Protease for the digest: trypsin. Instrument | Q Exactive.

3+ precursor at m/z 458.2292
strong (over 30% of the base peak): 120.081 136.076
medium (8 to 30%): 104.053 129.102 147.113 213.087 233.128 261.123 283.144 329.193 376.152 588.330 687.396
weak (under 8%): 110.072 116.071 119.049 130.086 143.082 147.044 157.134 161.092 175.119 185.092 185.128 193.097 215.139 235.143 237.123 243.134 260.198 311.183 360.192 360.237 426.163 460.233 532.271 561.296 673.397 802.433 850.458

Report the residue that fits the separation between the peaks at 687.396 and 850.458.
The residue matching the gap of 163.062 is tyrosine (Y), residue mass 163.063.

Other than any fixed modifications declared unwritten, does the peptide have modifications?
No reportable modification.

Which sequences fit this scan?
YFDPYVMPGRK - near certain, 99%

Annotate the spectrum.
y1 = 147.11; y3 = 360.24; y5 = 588.33; y6 = 687.40; y7 = 850.46; b3 = 426.16; y1-H2O = 129.10; y1-NH3 = 130.09; a2 = 283.14; int. DP-CO = 185.09; int. DP = 213.09; int. PY-CO = 233.13; int. PY = 261.12; int. PGR = 311.18; int. PYV = 360.19; int. DPY = 376.15; M immonium = 104.05; F immonium = 120.08; Y immonium = 136.08

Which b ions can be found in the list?
b3.